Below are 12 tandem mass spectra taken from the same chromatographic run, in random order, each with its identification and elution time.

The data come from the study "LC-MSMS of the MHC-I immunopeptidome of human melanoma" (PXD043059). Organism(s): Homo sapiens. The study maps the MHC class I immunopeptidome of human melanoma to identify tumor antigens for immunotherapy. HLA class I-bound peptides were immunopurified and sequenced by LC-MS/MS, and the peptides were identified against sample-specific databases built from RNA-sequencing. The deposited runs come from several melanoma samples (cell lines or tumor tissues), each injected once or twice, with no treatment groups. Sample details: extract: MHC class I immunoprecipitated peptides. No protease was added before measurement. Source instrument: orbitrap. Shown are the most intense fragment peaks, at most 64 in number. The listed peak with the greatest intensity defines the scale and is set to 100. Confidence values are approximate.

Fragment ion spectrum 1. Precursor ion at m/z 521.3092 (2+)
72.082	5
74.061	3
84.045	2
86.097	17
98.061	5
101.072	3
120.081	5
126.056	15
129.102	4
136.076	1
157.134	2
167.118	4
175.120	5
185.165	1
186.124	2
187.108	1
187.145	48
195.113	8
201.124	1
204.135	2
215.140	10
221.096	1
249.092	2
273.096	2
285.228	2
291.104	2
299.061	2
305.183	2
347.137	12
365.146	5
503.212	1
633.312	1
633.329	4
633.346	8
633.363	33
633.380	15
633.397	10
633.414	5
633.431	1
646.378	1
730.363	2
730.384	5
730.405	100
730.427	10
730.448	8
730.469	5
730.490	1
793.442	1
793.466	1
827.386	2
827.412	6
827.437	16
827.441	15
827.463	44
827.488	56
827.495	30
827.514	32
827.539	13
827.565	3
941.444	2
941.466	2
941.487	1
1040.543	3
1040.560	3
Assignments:
m/z 175.120: y_1 +R
m/z 633.380: y_5
m/z 730.427: y_6 +P
m/z 827.488: y_7 +P
m/z 215.140: b_2 +TI
m/z 74.061: a_1
m/z 187.145: a_2
m/z 72.082: imm(V)
m/z 86.097: imm(L/I)
m/z 136.076: imm(Y)
Best candidate: TIPPPYVVR (95%)
RT (min): 57.1

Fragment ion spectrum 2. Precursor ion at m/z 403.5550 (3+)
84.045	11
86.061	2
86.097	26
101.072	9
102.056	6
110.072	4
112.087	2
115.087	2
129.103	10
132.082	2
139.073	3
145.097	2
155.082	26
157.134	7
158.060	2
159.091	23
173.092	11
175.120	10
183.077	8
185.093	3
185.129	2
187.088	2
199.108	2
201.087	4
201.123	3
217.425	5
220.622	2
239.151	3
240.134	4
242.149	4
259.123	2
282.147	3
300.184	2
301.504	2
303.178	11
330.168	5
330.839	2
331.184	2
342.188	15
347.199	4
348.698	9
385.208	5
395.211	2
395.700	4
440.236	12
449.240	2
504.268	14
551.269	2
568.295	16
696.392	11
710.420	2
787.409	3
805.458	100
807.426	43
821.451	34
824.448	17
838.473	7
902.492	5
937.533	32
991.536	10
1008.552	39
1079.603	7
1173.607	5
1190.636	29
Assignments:
m/z 175.120: y_1 +R
m/z 303.178: y_2 +Q
m/z 440.236: y_3 +H
m/z 220.622: y_3 2+
m/z 568.295: y_4 +Q
m/z 696.392: y_5 +K
m/z 348.698: y_5 2+
m/z 824.448: y_6 +Q
m/z 937.533: y_7 +L
m/z 1079.603: y_9 +AA
m/z 201.087: b_2 +EA
m/z 385.208: b_4 +AL
m/z 551.269: y_4-NH3
m/z 807.426: y_6-NH3
m/z 991.536: y_8-NH3
m/z 183.077: b_2-H2O
m/z 102.056: a_1
m/z 173.092: a_2
m/z 157.134: internal AL-CO
m/z 185.129: internal AL
m/z 242.149: internal LQ
m/z 84.045: imm(E-H2O)
m/z 86.097: imm(L/I)
m/z 101.072: imm(Q)
m/z 110.072: imm(H)
m/z 112.087: imm(R-NH3)
Best candidate: EAALQKQHQR (99%)
RT (min): 11.6

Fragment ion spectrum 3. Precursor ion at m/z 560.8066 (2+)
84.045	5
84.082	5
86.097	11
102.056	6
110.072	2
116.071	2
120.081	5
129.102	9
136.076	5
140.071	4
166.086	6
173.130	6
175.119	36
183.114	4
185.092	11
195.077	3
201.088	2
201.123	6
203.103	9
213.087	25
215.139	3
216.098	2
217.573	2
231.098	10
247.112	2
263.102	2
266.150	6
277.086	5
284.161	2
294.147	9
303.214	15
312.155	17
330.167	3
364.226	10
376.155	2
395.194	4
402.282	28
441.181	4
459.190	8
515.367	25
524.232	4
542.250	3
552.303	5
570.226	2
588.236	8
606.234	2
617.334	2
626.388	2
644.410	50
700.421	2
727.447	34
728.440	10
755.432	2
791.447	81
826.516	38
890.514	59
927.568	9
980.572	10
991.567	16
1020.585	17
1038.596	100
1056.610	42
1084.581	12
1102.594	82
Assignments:
m/z 175.119: y_1 +R
m/z 303.214: y_2 +K
m/z 402.282: y_3 +V
m/z 515.367: y_4 +I
m/z 644.410: y_5 +E
m/z 791.447: y_6 +M[Oxidation]
m/z 890.514: y_7 +V
m/z 991.567: y_8 +T
m/z 231.098: b_2 +ET
m/z 330.167: b_3 +V
m/z 727.447: y_6-CH4SO
m/z 826.516: y_7-CH4SO
m/z 927.568: y_8-CH4SO
m/z 213.087: b_2-H2O
m/z 312.155: b_3-H2O
m/z 459.190: b_4-H2O
m/z 542.250: b_5-CH4SO
m/z 588.236: b_5-H2O
m/z 102.056: a_1
m/z 203.103: a_2
m/z 173.130: internal TV-CO
m/z 183.114: internal TV-H2O
m/z 201.123: internal TV
m/z 247.112: internal VM[Oxidation]
m/z 277.086: internal M[Oxidation]E
m/z 376.155: internal VM[Oxidation]E
m/z 84.045: imm(E-H2O)
m/z 84.082: imm(K-NH3)
m/z 86.097: imm(L/I)
Best candidate: ETVM[Oxidation]EIVKR (99%)
RT (min): 36.9

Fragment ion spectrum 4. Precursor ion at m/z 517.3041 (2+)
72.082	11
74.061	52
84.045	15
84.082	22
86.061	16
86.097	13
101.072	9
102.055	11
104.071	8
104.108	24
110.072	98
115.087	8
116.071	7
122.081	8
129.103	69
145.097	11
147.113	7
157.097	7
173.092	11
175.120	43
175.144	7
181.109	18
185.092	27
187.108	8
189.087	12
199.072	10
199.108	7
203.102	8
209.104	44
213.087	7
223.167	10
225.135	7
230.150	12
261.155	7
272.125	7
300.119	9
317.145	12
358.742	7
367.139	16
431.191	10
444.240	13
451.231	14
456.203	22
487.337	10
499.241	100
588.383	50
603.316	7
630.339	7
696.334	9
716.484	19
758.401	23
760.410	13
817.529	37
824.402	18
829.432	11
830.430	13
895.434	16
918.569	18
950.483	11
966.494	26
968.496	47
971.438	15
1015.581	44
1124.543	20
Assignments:
m/z 175.120: y_1 +R
m/z 487.337: y_4 +IAK
m/z 588.383: y_5 +T
m/z 716.484: y_6 +K
m/z 358.742: y_6 2+
m/z 817.529: y_7 +T
m/z 918.569: y_8 +T
m/z 199.072: b_2-H2O
m/z 300.119: b_3-H2O
m/z 189.087: a_2
m/z 74.061: imm(T)
m/z 84.082: imm(K-NH3)
m/z 86.097: imm(L/I)
Best candidate: DTTKTIAKR (99%)
RT (min): 14.1

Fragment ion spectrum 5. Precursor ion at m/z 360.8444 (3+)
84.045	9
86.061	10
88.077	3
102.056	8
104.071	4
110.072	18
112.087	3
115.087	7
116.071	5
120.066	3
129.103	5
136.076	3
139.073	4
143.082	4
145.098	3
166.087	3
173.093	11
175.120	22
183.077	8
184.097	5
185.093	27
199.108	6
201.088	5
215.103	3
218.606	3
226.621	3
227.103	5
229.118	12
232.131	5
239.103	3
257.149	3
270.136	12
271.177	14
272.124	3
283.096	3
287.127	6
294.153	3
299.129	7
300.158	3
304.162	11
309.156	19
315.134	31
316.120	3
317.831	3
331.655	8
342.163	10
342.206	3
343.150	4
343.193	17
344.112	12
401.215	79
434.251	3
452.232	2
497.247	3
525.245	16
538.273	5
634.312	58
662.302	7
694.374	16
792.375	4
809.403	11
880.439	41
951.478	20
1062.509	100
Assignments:
m/z 175.120: y_1 +R
m/z 304.162: y_2 +E
m/z 401.215: y_3 +P
m/z 538.273: y_4 +H
m/z 694.374: y_5 +R
m/z 809.403: y_6 +D
m/z 880.439: y_7 +A
m/z 294.153: y_7 3+
m/z 951.478: y_8 +A
m/z 317.831: y_8 3+
m/z 201.088: b_2 +EA
m/z 272.124: b_3 +A
m/z 792.375: y_6-NH3
m/z 183.077: b_2-H2O
m/z 525.245: b_5-H2O
m/z 662.302: b_6-H2O
m/z 331.655: b_6-H2O 2+
m/z 102.056: a_1
m/z 173.093: a_2
m/z 84.045: imm(E-H2O)
m/z 110.072: imm(H)
m/z 112.087: imm(R-NH3)
Best candidate: EAADRHPER (99%)
RT (min): 3.5

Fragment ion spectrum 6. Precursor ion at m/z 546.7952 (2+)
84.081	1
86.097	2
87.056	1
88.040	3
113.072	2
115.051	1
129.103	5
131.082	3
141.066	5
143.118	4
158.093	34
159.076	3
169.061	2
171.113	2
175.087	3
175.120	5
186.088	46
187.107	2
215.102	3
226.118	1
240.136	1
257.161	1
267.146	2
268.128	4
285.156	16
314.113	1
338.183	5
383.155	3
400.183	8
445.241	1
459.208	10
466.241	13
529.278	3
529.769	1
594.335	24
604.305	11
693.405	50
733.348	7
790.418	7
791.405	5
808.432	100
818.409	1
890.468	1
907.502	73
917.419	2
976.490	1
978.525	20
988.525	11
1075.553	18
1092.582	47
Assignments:
m/z 175.120: y_1 +R
m/z 338.183: y_2 +Y
m/z 466.241: y_3 +Q
m/z 594.335: y_4 +K
m/z 693.405: y_5 +V
m/z 808.432: y_6 +D
m/z 907.502: y_7 +V
m/z 186.088: b_2 +NA
m/z 285.156: b_3 +V
m/z 400.183: b_4 +D
m/z 790.418: y_6-H2O
m/z 791.405: y_6-NH3
m/z 890.468: y_7-NH3
m/z 169.061: b_2-NH3
m/z 267.146: b_3-H2O
m/z 268.128: b_3-NH3
m/z 383.155: b_4-NH3
m/z 87.056: a_1
m/z 158.093: a_2
m/z 257.161: a_3
m/z 1092.582: prec
m/z 143.118: internal AV-CO
m/z 171.113: internal AV
m/z 187.107: internal VD-CO
m/z 215.102: internal VD
m/z 84.081: imm(K-NH3)
m/z 88.040: imm(D)
Best candidate: NAVDVKQYR (99%)
RT (min): 29.2

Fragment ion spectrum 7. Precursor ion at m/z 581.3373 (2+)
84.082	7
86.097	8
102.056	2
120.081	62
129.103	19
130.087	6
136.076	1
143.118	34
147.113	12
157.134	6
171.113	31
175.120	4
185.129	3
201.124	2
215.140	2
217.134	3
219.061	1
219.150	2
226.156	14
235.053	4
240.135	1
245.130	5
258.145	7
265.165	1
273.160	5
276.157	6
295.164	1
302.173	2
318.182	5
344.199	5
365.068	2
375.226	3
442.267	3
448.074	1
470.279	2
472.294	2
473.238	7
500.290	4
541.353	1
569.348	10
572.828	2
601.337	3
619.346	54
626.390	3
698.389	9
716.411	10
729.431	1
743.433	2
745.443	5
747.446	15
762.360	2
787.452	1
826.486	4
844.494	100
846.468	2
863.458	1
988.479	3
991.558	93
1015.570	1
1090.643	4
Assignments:
m/z 147.113: y_1 +K
m/z 276.157: y_2 +E
m/z 375.226: y_3 +V
m/z 619.346: y_5 +PF
m/z 747.446: y_6 +K
m/z 844.494: y_7 +P
m/z 991.558: y_8 +F
m/z 171.113: b_2 +AV
m/z 318.182: b_3 +F
m/z 787.452: b_7
m/z 1015.570: b_9 +VE
m/z 129.103: y_1-H2O
m/z 130.087: y_1-NH3
m/z 258.145: y_2-H2O
m/z 601.337: y_5-H2O
m/z 729.431: y_6-H2O
m/z 826.486: y_7-H2O
m/z 143.118: a_2
m/z 572.828: prec-NH3 2+
m/z 217.134: internal FP-CO
m/z 226.156: internal PK
m/z 245.130: internal FP
m/z 344.199: internal VFP
m/z 470.279: internal FPKP
m/z 472.294: internal VFPK
m/z 473.238: internal PFVE
m/z 569.348: internal PKPFV
m/z 698.389: internal PKPFVE
m/z 84.082: imm(K-NH3)
m/z 102.056: imm(E)
m/z 120.081: imm(F)
Best candidate: AVFPKPFVEK (99%)
RT (min): 57.6

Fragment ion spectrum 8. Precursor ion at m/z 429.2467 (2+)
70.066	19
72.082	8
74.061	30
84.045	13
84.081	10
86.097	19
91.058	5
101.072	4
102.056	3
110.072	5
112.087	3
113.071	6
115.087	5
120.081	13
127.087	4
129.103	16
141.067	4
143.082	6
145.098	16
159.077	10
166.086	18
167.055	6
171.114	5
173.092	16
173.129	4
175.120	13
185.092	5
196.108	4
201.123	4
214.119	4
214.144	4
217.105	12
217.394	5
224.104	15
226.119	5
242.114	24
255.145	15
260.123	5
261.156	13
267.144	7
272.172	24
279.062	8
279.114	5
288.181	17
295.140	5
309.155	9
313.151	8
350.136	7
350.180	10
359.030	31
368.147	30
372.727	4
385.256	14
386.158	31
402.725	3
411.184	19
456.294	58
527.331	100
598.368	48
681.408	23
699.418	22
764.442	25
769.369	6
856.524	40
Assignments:
m/z 175.120: y_1 +R
m/z 272.172: y_2 +P
m/z 385.256: y_3 +I
m/z 456.294: y_4 +A
m/z 527.331: y_5 +A
m/z 598.368: y_6 +A
m/z 699.418: y_7 +T
m/z 159.077: b_2 +GT
m/z 260.123: b_3 +T
m/z 255.145: y_2-NH3
m/z 681.408: y_7-H2O
m/z 141.067: b_2-H2O
m/z 242.114: b_3-H2O
m/z 313.151: b_4-H2O
m/z 115.087: internal AA-CO
m/z 143.082: internal AA
m/z 145.098: internal TA-CO
m/z 173.092: internal TA
m/z 214.119: internal AAA
m/z 70.066: imm(P)
m/z 74.061: imm(T)
m/z 86.097: imm(L/I)
m/z 112.087: imm(R-NH3)
Best candidate: GTTAAAIPR (99%)
RT (min): 34.1

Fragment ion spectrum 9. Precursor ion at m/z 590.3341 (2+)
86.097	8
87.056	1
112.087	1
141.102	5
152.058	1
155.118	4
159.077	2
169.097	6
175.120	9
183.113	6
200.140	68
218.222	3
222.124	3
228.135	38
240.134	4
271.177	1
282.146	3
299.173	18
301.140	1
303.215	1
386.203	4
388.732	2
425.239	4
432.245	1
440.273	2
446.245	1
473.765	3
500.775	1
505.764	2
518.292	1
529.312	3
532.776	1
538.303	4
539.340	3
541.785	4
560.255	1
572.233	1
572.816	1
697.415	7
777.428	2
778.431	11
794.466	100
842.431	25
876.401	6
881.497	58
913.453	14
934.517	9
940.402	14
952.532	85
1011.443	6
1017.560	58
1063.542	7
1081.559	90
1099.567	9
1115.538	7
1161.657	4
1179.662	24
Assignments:
m/z 175.120: y_1 +R
m/z 303.215: y_2 +K
m/z 440.273: y_3 +H
m/z 539.340: y_4 +V
m/z 697.415: y_6 +GT
m/z 794.466: y_7 +P
m/z 881.497: y_8 +S
m/z 952.532: y_9 +A
m/z 228.135: b_2 +NI
m/z 299.173: b_3 +A
m/z 386.203: b_4 +S
m/z 777.428: y_7-NH3
m/z 388.732: y_7-H2O 2+
m/z 432.245: y_8-H2O 2+
m/z 934.517: y_9-H2O
m/z 282.146: b_3-NH3
m/z 87.056: a_1
m/z 200.140: a_2
m/z 271.177: a_3
m/z 1179.662: prec
m/z 159.077: internal AS
m/z 86.097: imm(L/I)
m/z 112.087: imm(R-NH3)
Best candidate: NIASPGTVHKR (99%)
RT (min): 19.0

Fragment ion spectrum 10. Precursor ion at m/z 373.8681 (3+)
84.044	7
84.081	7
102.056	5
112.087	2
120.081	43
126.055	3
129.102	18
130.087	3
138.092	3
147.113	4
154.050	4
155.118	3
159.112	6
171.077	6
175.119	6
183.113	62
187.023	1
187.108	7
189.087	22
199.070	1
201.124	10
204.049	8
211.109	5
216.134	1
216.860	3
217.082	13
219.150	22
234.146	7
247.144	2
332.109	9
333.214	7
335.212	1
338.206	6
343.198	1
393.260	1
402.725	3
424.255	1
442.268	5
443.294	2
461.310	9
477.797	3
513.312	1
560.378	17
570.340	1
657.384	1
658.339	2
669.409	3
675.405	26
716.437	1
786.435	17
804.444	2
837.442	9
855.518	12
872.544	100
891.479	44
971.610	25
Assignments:
m/z 147.113: y_1 +K
m/z 234.146: y_2 +S
m/z 333.214: y_3 +V
m/z 461.310: y_4 +K
m/z 560.378: y_5 +V
m/z 675.405: y_6 +D
m/z 338.206: y_6 2+
m/z 804.444: y_7 +E
m/z 402.725: y_7 2+
m/z 891.479: y_8 +S
m/z 129.102: y_1-H2O
m/z 130.087: y_1-NH3
m/z 216.134: y_2-H2O
m/z 443.294: y_4-H2O
m/z 786.435: y_7-H2O
m/z 211.109: b_2-H2O
m/z 102.056: a_1
m/z 201.124: a_2
m/z 332.109: internal SED
m/z 343.198: internal DVK
m/z 442.268: internal DVKV
m/z 84.044: imm(E-H2O)
m/z 84.081: imm(K-NH3)
Best candidate: EVSEDVKVSK (99%)
RT (min): 26.2

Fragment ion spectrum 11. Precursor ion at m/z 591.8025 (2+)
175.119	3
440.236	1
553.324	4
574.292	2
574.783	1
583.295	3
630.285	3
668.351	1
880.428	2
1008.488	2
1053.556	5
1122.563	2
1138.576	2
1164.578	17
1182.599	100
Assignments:
m/z 175.119: y_1 +R
m/z 440.236: y_3 +HQ
m/z 553.324: y_4 +I
m/z 668.351: y_5 +D
m/z 1053.556: y_8 +TQR
m/z 630.285: b_5
m/z 880.428: b_7 +IH
m/z 1008.488: b_8 +Q
m/z 583.295: prec-NH3 2+
m/z 1182.599: prec
Best candidate: ETQRDIHQR (99%)
RT (min): 11.8

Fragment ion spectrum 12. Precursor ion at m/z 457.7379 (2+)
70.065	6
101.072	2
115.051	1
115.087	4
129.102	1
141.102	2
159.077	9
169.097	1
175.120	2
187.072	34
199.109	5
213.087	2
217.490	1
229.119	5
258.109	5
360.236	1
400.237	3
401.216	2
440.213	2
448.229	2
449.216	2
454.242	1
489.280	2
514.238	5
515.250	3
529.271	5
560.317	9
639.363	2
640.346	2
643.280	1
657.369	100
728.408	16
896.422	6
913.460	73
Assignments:
m/z 360.236: y_3 +RGK
m/z 489.280: y_4 +E
m/z 560.317: y_5 +A
m/z 657.369: y_6 +P
m/z 728.408: y_7 +A
m/z 187.072: b_2 +DA
m/z 258.109: b_3 +A
m/z 129.102: y_1-H2O
m/z 639.363: y_6-H2O
m/z 640.346: y_6-NH3
m/z 159.077: a_2
m/z 141.102: internal AP-CO
m/z 169.097: internal AP
m/z 454.242: internal PAER
m/z 70.065: imm(P)
Best candidate: DAAPAERGK (98%)
RT (min): 11.4